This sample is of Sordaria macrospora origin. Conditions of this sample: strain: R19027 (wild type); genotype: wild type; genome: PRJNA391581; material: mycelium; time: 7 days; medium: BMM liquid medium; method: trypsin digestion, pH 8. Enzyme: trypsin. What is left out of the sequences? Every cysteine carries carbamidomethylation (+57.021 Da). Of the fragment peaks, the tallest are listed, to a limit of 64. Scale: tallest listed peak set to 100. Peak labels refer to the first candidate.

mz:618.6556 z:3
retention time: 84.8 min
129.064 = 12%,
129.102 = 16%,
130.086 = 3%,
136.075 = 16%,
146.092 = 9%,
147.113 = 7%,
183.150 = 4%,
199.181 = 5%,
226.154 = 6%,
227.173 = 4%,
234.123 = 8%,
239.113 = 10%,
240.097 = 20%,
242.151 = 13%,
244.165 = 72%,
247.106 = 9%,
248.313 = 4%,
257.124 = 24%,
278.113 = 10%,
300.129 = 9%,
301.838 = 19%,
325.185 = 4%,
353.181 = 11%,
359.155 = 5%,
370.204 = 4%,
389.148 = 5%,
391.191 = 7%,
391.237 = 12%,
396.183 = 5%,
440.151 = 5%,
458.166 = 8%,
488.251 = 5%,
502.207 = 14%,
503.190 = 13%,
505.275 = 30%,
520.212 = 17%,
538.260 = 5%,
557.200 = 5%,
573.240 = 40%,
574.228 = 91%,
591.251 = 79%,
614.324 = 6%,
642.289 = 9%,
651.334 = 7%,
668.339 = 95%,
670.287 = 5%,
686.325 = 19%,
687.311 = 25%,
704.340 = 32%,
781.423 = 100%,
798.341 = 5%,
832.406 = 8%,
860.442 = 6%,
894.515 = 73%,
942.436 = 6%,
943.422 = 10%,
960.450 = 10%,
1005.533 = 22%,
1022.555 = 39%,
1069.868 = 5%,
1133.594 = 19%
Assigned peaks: y1 at 147.11, y2 at 244.17, y3 at 391.24, y4 at 505.28, y5 at 668.34, y6 at 781.42, y7 at 894.52, y8 at 1022.56, b4 at 520.21, b5 at 591.25, b6 at 704.34, b7 at 832.41, b8 at 960.45, y1-H2O at 129.10, y1-NH3 at 130.09, y2-H2O at 226.15, y4-NH3 at 488.25, y8-NH3 at 1005.53, y9-NH3 at 1133.59, b3-NH3 at 389.15, b4-H2O at 502.21, b4-NH3 at 503.19, b5-H2O at 573.24, b5-NH3 at 574.23, b6-H2O at 686.33, b6-NH3 at 687.31, b8-H2O at 942.44, b8-NH3 at 943.42, int LL-CO at 199.18, int LL at 227.17, int IQ at 242.15, int QQ at 257.12, int YN at 278.11, int NNA at 300.13, imm Y at 136.08
Putative peptide: QYNNAIQQLLYNFPK [0.99]
Modifications: none
Theoretical neutral mass: 1852.9472 Da
Precursor mass error: -1.2 ppm
Cleavages seen: 11 of 14
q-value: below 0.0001
Protein's organism: Sordaria macrospora
Precursor neutral mass: 1852.945 Da